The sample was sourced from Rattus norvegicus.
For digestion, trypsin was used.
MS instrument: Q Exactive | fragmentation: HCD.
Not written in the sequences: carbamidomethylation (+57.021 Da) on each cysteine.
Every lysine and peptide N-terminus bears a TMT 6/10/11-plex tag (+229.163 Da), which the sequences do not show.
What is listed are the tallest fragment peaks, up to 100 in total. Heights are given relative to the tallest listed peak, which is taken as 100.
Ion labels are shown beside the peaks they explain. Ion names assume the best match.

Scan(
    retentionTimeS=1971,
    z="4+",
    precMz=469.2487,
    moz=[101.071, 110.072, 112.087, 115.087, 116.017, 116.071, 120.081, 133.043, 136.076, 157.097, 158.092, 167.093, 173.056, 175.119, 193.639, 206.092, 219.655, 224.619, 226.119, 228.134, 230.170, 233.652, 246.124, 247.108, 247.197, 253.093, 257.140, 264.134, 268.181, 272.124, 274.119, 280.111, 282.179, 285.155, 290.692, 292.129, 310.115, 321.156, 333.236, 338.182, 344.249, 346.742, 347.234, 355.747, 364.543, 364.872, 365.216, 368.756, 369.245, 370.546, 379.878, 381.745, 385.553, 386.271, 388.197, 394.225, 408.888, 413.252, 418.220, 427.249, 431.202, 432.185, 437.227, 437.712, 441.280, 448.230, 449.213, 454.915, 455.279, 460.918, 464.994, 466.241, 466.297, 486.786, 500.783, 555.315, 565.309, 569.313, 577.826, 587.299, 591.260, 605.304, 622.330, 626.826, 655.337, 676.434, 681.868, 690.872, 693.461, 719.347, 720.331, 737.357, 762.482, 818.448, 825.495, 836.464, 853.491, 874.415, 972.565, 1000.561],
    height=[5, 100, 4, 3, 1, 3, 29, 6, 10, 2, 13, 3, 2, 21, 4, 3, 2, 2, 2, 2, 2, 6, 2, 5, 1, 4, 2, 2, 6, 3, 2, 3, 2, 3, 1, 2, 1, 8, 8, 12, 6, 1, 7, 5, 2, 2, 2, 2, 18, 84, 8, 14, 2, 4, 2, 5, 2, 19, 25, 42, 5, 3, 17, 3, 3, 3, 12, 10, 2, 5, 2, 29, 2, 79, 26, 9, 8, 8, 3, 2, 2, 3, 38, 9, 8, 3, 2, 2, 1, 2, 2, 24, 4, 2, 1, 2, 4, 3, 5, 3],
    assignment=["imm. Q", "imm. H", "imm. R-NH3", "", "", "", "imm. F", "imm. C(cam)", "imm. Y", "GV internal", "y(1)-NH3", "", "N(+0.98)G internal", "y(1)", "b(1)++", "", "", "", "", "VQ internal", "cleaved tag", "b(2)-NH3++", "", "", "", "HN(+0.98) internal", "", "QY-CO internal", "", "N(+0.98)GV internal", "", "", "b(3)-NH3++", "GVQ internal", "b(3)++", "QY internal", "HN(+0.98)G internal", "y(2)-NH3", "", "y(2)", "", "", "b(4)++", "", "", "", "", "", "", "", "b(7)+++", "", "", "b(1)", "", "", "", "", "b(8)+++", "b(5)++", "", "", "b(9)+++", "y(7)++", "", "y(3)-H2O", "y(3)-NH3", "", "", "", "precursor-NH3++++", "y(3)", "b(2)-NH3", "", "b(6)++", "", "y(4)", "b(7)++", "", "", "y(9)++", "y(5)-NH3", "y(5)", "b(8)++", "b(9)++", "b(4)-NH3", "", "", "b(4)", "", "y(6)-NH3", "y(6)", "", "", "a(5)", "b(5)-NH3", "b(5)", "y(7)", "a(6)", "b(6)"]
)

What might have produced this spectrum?
RPPLCFHN(+0.98)GVQYR, high

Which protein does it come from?
Thrombospondin-1 (Thbs1, A0A0G2JV24), residues 315 to 327.